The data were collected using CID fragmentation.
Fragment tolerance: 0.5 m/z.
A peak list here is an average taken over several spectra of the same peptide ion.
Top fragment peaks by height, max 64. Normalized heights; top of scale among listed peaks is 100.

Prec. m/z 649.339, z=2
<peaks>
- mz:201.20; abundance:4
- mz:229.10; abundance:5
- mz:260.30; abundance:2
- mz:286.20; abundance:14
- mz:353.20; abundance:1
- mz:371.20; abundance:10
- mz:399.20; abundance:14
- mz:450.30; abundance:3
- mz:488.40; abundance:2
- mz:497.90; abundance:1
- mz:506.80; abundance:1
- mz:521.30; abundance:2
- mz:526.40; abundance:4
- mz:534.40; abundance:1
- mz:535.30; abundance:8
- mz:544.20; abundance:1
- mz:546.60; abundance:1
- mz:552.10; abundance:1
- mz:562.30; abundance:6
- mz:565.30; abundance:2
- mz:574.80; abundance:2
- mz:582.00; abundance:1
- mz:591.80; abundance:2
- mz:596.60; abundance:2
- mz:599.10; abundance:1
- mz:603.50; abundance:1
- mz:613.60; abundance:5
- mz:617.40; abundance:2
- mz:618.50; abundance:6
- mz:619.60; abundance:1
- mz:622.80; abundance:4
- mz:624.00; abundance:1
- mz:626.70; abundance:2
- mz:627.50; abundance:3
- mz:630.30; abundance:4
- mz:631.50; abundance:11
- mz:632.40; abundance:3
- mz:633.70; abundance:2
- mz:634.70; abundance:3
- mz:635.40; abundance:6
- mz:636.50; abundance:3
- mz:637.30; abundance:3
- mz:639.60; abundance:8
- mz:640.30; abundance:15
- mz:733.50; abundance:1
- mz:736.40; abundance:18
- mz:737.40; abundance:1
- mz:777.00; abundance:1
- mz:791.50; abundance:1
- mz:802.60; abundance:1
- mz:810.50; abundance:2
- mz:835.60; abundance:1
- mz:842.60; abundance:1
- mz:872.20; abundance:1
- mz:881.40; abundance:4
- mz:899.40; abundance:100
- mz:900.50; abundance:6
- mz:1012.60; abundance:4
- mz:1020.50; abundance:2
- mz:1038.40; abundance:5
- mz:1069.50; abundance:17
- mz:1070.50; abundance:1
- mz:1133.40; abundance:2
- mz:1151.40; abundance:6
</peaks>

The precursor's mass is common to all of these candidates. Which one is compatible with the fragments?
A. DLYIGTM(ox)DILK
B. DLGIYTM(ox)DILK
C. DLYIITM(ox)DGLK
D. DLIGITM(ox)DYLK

Best fit: B
Matching the b and y ions to the spectrum gives 12 for A, 18 for B, 8 for C and 11 for D.

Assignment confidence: 0.99
Peak annotations: 488.40 y4 | 736.40 y6 | 899.40 y7 | 450.30 y7^2 | 1012.60 y8 | 1069.50 y9 | 535.30 y9^2 | 229.10 b2 | 286.20 b3 | 399.20 b4 | 562.30 b5 | 1038.40 b9 | 1151.40 b10 | 881.40 y7-H2O | 526.40 y9-H2O^2 | 1133.40 b10-H2O | 201.20 a2 | 371.20 a4 | 640.30 precursor-H2O^2 | 737.40 y6 M+1 | 900.50 y7 M+1 | 1070.50 y9 M+1